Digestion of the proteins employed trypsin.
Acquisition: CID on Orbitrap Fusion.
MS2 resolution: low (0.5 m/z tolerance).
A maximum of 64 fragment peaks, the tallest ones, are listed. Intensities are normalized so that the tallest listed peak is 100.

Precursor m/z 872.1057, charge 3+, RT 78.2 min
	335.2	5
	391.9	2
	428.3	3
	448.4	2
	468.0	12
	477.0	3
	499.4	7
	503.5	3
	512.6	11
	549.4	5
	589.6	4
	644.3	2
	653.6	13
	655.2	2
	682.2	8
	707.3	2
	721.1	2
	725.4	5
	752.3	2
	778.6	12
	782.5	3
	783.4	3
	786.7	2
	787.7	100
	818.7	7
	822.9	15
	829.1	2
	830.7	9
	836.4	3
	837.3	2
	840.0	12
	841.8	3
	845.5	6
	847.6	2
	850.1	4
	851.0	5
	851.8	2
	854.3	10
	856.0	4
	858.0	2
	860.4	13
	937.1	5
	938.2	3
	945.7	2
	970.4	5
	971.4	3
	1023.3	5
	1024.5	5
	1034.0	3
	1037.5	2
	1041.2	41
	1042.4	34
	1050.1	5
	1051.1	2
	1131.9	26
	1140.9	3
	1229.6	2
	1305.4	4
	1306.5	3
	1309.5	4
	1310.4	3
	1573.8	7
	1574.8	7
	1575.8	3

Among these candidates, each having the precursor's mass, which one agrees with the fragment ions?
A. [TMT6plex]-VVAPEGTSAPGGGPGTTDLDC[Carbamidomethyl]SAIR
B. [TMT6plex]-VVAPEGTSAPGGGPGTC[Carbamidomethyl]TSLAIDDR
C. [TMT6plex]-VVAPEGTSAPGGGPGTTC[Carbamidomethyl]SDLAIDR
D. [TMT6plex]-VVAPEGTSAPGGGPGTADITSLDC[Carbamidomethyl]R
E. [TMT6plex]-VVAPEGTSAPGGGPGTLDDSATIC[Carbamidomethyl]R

E.

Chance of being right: 0.99
Identified fragments: y2 = 335.2, y3 = 448.4, y4 = 549.4, y12 = 1305.4, y12^2 = 653.6, y16 = 1573.8, y16^2 = 787.7, y17^2 = 822.9, b2 = 428.3, b3 = 499.4, b5 = 725.4, b6 = 782.5, b8 = 970.4, b9 = 1041.2, b13 = 1309.5, b17-H2O^2 = 830.7, y16-H2O^2 or y16-NH3^2 = 778.6, b8 M+1 = 971.4, y12 M+1 = 1306.5, b13 M+1 = 1310.4, y16 M+1 = 1574.8